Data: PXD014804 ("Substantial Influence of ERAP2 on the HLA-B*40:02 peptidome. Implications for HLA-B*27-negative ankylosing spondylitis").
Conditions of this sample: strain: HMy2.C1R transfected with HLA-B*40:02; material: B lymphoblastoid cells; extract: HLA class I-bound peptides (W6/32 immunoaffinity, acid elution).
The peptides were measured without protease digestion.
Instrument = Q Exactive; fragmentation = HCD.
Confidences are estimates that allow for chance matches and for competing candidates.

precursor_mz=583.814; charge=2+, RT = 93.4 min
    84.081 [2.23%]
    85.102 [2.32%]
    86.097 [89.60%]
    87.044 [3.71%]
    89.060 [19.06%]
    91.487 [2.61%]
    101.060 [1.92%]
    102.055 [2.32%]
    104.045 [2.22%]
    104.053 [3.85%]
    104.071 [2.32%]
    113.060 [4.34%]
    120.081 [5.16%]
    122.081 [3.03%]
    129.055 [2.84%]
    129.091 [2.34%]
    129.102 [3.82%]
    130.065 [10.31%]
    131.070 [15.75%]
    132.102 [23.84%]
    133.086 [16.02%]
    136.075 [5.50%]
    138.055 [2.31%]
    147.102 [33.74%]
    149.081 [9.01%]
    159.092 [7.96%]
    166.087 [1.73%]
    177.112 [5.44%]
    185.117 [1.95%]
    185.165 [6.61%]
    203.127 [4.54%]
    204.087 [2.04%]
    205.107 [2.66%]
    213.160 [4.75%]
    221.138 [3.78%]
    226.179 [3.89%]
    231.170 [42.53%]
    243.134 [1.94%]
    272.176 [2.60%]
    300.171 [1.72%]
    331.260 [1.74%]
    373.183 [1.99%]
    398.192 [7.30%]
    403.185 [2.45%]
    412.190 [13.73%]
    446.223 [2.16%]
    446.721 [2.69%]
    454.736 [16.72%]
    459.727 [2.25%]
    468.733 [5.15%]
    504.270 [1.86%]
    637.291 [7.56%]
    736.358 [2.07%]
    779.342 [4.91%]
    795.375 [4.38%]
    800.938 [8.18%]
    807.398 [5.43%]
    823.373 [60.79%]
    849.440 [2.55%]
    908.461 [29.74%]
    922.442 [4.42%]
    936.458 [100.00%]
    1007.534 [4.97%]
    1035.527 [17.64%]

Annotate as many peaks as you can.
y1 +L (132.102) | y2 +V (231.170) | b3 +SER (373.183) | b5 +YT (637.291) | b6 +W (823.373) | b6²⁺ (412.190) | b7 +I (936.458) | b7²⁺ (468.733) | b8 +V (1035.527) | y2-H2O (213.160) | b6-H2O²⁺ (403.185) | b7-H2O²⁺ (459.727) | a6 (795.375) | a7 (908.461) | a8 (1007.534) | internal WI-CO (272.176) | internal WI (300.171) | imm L/I (86.097) | imm E (102.055) | imm Y (136.075) | imm W (159.092)

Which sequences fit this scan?
1. SERYTWIVL (confidence 99%)